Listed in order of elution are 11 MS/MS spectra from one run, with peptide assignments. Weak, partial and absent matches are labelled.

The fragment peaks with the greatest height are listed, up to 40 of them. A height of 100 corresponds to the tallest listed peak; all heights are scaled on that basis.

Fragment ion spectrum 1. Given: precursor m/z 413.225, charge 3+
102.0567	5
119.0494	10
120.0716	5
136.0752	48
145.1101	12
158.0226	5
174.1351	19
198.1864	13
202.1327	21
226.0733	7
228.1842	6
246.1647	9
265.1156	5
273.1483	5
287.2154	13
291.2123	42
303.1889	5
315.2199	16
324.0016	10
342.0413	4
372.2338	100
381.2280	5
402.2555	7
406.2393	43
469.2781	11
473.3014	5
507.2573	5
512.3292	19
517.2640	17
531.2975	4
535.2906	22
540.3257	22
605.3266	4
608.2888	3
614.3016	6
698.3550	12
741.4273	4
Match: (itraq4)-GIGPAYEDK(itraq4)
Probability: 99%
Peak labels:
102.0567	5	Imm-E
119.0494	10	?
120.0716	5	?
136.0752	48	Imm-Y
145.1101	12	tag ion
158.0226	5	?
174.1351	19	a1
198.1864	13	?
202.1327	21	b1
226.0733	7	?
228.1842	6	?
246.1647	9	?
265.1156	5	?
273.1483	5	?
287.2154	13	a2
291.2123	42	y1
303.1889	5	?
315.2199	16	b2
324.0016	10	?
342.0413	4	?
372.2338	100	b3
381.2280	5	?
402.2555	7	?
406.2393	43	y2
469.2781	11	?
473.3014	5	?
507.2573	5	?
512.3292	19	?
517.2640	17	y3-H2O
531.2975	4	?
535.2906	22	y3
540.3257	22	b5
605.3266	4	?
608.2888	3	?
614.3016	6	?
698.3550	12	y4
741.4273	4	?

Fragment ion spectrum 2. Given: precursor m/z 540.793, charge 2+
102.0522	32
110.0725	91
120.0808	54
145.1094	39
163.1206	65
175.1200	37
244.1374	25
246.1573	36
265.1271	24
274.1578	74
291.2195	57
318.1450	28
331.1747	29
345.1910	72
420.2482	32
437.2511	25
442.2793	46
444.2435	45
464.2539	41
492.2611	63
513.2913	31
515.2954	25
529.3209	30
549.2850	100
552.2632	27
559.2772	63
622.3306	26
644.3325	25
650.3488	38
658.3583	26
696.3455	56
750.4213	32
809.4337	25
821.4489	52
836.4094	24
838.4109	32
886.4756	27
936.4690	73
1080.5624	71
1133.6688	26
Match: (itraq4)-DALAEYVR
Probability: 90%
Peak labels:
102.0522	32	?
110.0725	91	?
120.0808	54	?
145.1094	39	tag ion
163.1206	65	?
175.1200	37	y1
244.1374	25	?
246.1573	36	?
265.1271	24	?
274.1578	74	?
291.2195	57	?
318.1450	28	?
331.1747	29	b2
345.1910	72	?
420.2482	32	?
437.2511	25	y3
442.2793	46	?
444.2435	45	?
464.2539	41	?
492.2611	63	?
513.2913	31	?
515.2954	25	b4
529.3209	30	?
549.2850	100	?
552.2632	27	?
559.2772	63	?
622.3306	26	?
644.3325	25	b5
650.3488	38	?
658.3583	26	?
696.3455	56	?
750.4213	32	y6
809.4337	25	?
821.4489	52	y7
836.4094	24	?
838.4109	32	?
886.4756	27	?
936.4690	73	?
1080.5624	71	?
1133.6688	26	?

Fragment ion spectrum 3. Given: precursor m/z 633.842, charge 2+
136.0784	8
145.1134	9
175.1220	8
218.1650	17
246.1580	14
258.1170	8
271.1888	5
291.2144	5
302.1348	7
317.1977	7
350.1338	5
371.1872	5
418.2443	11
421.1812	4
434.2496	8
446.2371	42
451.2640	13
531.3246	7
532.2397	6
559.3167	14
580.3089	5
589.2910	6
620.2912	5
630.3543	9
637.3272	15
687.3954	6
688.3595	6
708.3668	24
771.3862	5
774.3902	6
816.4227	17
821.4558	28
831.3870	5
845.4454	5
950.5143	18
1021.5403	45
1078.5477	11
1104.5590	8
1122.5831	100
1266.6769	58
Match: (itraq4)-TAEIAGEYLR
Probability: 99%
Peak labels:
136.0784	8	Imm-Y
145.1134	9	?
175.1220	8	y1
218.1650	17	a1
246.1580	14	b1
258.1170	8	?
271.1888	5	?
291.2144	5	?
302.1348	7	?
317.1977	7	b2
350.1338	5	GEY internal
371.1872	5	?
418.2443	11	a3
421.1812	4	?
434.2496	8	?
446.2371	42	b3
451.2640	13	y3
531.3246	7	a4
532.2397	6	?
559.3167	14	b4
580.3089	5	y4
589.2910	6	?
620.2912	5	?
630.3543	9	b5
637.3272	15	y5
687.3954	6	?
688.3595	6	?
708.3668	24	y6
771.3862	5	?
774.3902	6	?
816.4227	17	b7
821.4558	28	y7
831.3870	5	?
845.4454	5	?
950.5143	18	?
1021.5403	45	y9
1078.5477	11	?
1104.5590	8	?
1122.5831	100	?
1266.6769	58	prec

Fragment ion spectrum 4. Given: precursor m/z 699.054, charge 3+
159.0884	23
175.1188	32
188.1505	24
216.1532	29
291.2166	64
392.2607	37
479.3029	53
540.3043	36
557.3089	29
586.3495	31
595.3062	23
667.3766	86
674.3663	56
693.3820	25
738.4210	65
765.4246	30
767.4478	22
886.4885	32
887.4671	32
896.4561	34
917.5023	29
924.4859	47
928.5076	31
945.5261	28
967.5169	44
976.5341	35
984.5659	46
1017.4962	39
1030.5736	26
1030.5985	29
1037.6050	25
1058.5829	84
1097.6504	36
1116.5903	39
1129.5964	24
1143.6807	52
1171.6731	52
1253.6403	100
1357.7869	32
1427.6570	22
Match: (itraq4)-AAGGRPQYLLWASTSTK(itraq4)
Probability: 90%
Peak labels:
159.0884	23	?
175.1188	32	?
188.1505	24	a1
216.1532	29	?
291.2166	64	y1
392.2607	37	y2
479.3029	53	y3
540.3043	36	b5-NH3
557.3089	29	?
586.3495	31	b10++
595.3062	23	?
667.3766	86	y5
674.3663	56	?
693.3820	25	prec-NH3+++
738.4210	65	y6
765.4246	30	b7-NH3
767.4478	22	?
886.4885	32	?
887.4671	32	?
896.4561	34	?
917.5023	29	?
924.4859	47	y7
928.5076	31	?
945.5261	28	?
967.5169	44	?
976.5341	35	?
984.5659	46	?
1017.4962	39	?
1030.5736	26	?
1030.5985	29	a9
1037.6050	25	?
1058.5829	84	b9
1097.6504	36	?
1116.5903	39	?
1129.5964	24	?
1143.6807	52	a10
1171.6731	52	b10
1253.6403	100	?
1357.7869	32	?
1427.6570	22	?

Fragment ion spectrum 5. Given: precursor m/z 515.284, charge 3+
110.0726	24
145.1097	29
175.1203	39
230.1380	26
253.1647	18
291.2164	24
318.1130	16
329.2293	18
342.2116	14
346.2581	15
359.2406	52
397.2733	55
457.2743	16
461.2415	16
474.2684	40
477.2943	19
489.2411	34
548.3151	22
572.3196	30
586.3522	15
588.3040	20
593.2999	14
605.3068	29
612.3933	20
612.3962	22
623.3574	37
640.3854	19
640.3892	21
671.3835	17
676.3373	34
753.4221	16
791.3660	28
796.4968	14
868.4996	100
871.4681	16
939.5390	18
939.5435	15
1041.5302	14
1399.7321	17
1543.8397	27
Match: (itraq4)-LRPELDAMDALR
Probability: 99%
Peak labels:
110.0726	24	?
145.1097	29	tag ion
175.1203	39	y1
230.1380	26	?
253.1647	18	?
291.2164	24	?
318.1130	16	DAM internal
329.2293	18	?
342.2116	14	y3-NH3
346.2581	15	?
359.2406	52	y3
397.2733	55	b2-NH3
457.2743	16	?
461.2415	16	?
474.2684	40	y4
477.2943	19	?
489.2411	34	?
548.3151	22	?
572.3196	30	?
586.3522	15	?
588.3040	20	?
593.2999	14	b9++
605.3068	29	y5
612.3933	20	a4
612.3962	22	?
623.3574	37	b4-NH3
640.3854	19	?
640.3892	21	b4
671.3835	17	?
676.3373	34	y6
753.4221	16	?
791.3660	28	y7
796.4968	14	?
868.4996	100	b6
871.4681	16	?
939.5390	18	b7
939.5435	15	?
1041.5302	14	?
1399.7321	17	?
1543.8397	27	prec

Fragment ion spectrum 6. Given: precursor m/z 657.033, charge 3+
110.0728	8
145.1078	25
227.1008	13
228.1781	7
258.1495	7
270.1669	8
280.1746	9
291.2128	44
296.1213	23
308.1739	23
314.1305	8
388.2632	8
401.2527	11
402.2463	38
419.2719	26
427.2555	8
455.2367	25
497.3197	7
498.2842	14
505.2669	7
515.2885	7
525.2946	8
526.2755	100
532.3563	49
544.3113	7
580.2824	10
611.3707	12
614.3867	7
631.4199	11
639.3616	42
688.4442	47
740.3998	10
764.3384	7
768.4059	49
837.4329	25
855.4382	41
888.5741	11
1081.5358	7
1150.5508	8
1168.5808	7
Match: (itraq4)-YFALESPESIGVLQK(itraq4)
Probability: 99%
Peak labels:
110.0728	8	?
145.1078	25	tag ion
227.1008	13	PE internal
228.1781	7	?
258.1495	7	?
270.1669	8	?
280.1746	9	a1
291.2128	44	y1
296.1213	23	?
308.1739	23	b1
314.1305	8	?
388.2632	8	?
401.2527	11	?
402.2463	38	y2-NH3
419.2719	26	y2
427.2555	8	?
455.2367	25	b2
497.3197	7	?
498.2842	14	a3
505.2669	7	?
515.2885	7	?
525.2946	8	?
526.2755	100	b3
532.3563	49	y3
544.3113	7	?
580.2824	10	?
611.3707	12	a4
614.3867	7	?
631.4199	11	y4
639.3616	42	b4
688.4442	47	y5
740.3998	10	?
764.3384	7	?
768.4059	49	b5
837.4329	25	b6-H2O
855.4382	41	b6
888.5741	11	y7
1081.5358	7	b8
1150.5508	8	b9-H2O
1168.5808	7	b9

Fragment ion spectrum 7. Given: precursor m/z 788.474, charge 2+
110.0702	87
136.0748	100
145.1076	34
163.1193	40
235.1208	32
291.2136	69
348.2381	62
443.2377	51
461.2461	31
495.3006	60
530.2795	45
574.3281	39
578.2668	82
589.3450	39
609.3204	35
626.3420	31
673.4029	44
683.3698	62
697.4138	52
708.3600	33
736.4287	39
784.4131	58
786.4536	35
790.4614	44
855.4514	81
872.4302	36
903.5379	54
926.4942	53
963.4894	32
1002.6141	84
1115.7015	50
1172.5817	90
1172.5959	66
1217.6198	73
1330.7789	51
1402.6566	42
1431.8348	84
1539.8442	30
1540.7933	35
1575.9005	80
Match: (itraq4)-TNTLVIFINQIR
Probability: 90%
Peak labels:
110.0702	87	?
136.0748	100	?
145.1076	34	tag ion
163.1193	40	?
235.1208	32	?
291.2136	69	?
348.2381	62	?
443.2377	51	b3-H2O
461.2461	31	b3
495.3006	60	?
530.2795	45	?
574.3281	39	b4
578.2668	82	?
589.3450	39	?
609.3204	35	?
626.3420	31	?
673.4029	44	b5
683.3698	62	?
697.4138	52	?
708.3600	33	?
736.4287	39	?
784.4131	58	?
786.4536	35	?
790.4614	44	y6
855.4514	81	?
872.4302	36	?
903.5379	54	y7
926.4942	53	?
963.4894	32	?
1002.6141	84	y8
1115.7015	50	y9
1172.5817	90	?
1172.5959	66	?
1217.6198	73	?
1330.7789	51	y11
1402.6566	42	?
1431.8348	84	?
1539.8442	30	?
1540.7933	35	?
1575.9005	80	?

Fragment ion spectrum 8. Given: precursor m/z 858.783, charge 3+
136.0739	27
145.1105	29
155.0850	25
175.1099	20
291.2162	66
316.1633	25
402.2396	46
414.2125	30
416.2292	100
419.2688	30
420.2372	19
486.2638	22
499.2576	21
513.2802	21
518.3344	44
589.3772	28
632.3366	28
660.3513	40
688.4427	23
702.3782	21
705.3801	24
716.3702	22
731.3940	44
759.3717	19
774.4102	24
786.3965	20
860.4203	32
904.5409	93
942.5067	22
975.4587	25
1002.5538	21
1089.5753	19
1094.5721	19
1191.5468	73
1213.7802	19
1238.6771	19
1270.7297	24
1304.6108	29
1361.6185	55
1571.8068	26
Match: (itraq4)-VGDPFAEDTDIGPLVSEVAVQK(itraq4)
Probability: 99%
Peak labels:
136.0739	27	?
145.1105	29	tag ion
155.0850	25	?
175.1099	20	?
291.2162	66	y1
316.1633	25	PFA internal
402.2396	46	y2-NH3
414.2125	30	?
416.2292	100	b3
419.2688	30	y2
420.2372	19	?
486.2638	22	?
499.2576	21	?
513.2802	21	b4
518.3344	44	y3
589.3772	28	y4
632.3366	28	?
660.3513	40	b5
688.4427	23	y5
702.3782	21	?
705.3801	24	?
716.3702	22	?
731.3940	44	b6
759.3717	19	?
774.4102	24	?
786.3965	20	?
860.4203	32	b7
904.5409	93	?
942.5067	22	?
975.4587	25	b8
1002.5538	21	?
1089.5753	19	?
1094.5721	19	?
1191.5468	73	b10
1213.7802	19	?
1238.6771	19	?
1270.7297	24	y11
1304.6108	29	b11
1361.6185	55	b12
1571.8068	26	?

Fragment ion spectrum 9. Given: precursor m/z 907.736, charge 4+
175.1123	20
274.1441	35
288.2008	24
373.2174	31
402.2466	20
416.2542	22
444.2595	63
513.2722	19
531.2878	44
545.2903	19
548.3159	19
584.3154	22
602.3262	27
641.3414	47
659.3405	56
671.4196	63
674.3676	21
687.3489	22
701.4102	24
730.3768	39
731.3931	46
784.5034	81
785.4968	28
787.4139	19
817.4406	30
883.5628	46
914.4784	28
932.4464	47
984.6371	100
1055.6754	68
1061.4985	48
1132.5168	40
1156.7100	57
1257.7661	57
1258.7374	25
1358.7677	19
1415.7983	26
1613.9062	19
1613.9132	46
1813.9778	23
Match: (itraq4)-GLETGVDGLDEK(itraq4)LIGNDPDTLQK(itraq4)LEQELR
Probability: 60%
Peak labels:
175.1123	20	?
274.1441	35	?
288.2008	24	y2
373.2174	31	?
402.2466	20	?
416.2542	22	?
444.2595	63	b3
513.2722	19	?
531.2878	44	?
545.2903	19	?
548.3159	19	?
584.3154	22	b5-H2O
602.3262	27	b5
641.3414	47	?
659.3405	56	?
671.4196	63	?
674.3676	21	?
687.3489	22	?
701.4102	24	y10++
730.3768	39	?
731.3931	46	?
784.5034	81	?
785.4968	28	?
787.4139	19	?
817.4406	30	?
883.5628	46	?
914.4784	28	?
932.4464	47	?
984.6371	100	?
1055.6754	68	?
1061.4985	48	?
1132.5168	40	?
1156.7100	57	?
1257.7661	57	?
1258.7374	25	?
1358.7677	19	?
1415.7983	26	?
1613.9062	19	y12
1613.9132	46	?
1813.9778	23	?

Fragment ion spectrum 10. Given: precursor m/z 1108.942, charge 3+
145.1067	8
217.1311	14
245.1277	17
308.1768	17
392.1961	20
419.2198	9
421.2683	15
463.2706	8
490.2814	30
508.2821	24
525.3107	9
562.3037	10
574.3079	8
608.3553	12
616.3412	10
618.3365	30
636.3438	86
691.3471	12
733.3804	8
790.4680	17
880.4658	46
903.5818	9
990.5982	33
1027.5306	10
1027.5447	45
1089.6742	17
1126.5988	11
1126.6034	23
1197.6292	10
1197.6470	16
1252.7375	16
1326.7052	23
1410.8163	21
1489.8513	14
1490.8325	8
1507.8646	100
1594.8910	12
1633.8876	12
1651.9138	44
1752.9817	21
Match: (itraq4)-YLSQPFFVAEVFTGSPGTYVSLK(itraq4)ETIR
Probability: 99%
Peak labels:
145.1067	8	?
217.1311	14	?
245.1277	17	PF internal
308.1768	17	b1
392.1961	20	PFF internal
419.2198	9	?
421.2683	15	?
463.2706	8	?
490.2814	30	b3-H2O
508.2821	24	b3
525.3107	9	?
562.3037	10	PFFVA internal
574.3079	8	?
608.3553	12	a4
616.3412	10	?
618.3365	30	b4-H2O
636.3438	86	b4
691.3471	12	PFFVAE internal
733.3804	8	?
790.4680	17	?
880.4658	46	b6
903.5818	9	y6
990.5982	33	y7
1027.5306	10	b7
1027.5447	45	?
1089.6742	17	y8
1126.5988	11	?
1126.6034	23	b8
1197.6292	10	?
1197.6470	16	b9
1252.7375	16	y9
1326.7052	23	b10
1410.8163	21	y11
1489.8513	14	y12-H2O
1490.8325	8	y12-NH3
1507.8646	100	y12
1594.8910	12	y13
1633.8876	12	y14-H2O
1651.9138	44	y14
1752.9817	21	y15

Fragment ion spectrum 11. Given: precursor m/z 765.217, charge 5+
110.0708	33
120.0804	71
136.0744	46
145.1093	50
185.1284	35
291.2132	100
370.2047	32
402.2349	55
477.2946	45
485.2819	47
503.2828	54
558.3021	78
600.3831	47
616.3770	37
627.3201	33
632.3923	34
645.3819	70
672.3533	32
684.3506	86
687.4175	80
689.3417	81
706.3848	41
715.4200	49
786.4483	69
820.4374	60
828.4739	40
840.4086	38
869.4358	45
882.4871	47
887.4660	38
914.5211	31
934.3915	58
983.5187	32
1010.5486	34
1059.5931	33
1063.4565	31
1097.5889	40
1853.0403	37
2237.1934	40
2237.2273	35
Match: (itraq4)-QEVGMPTVAVGLITEAM(ox)QAEHILVTEQADAVALAR
Probability: 60%
Peak labels:
110.0708	33	Imm-H
120.0804	71	?
136.0744	46	?
145.1093	50	tag ion
185.1284	35	?
291.2132	100	?
370.2047	32	?
402.2349	55	?
477.2946	45	?
485.2819	47	?
503.2828	54	?
558.3021	78	b4
600.3831	47	y6
616.3770	37	?
627.3201	33	?
632.3923	34	?
645.3819	70	?
672.3533	32	?
684.3506	86	?
687.4175	80	?
689.3417	81	b5
706.3848	41	?
715.4200	49	?
786.4483	69	y8
820.4374	60	?
828.4739	40	?
840.4086	38	?
869.4358	45	b7-H2O
882.4871	47	?
887.4660	38	?
914.5211	31	?
934.3915	58	?
983.5187	32	?
1010.5486	34	?
1059.5931	33	?
1063.4565	31	?
1097.5889	40	?
1853.0403	37	?
2237.1934	40	?
2237.2273	35	?

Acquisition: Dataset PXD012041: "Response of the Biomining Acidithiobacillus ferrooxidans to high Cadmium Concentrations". Origin (species): Acidithiobacillus ferrooxidans ATCC 53993. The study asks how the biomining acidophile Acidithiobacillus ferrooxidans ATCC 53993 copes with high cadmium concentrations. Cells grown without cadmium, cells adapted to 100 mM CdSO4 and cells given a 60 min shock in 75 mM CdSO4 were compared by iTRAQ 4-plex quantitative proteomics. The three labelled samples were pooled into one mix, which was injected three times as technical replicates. Peptides were generated by digestion with trypsin. Instrument used: TripleTOF 5600.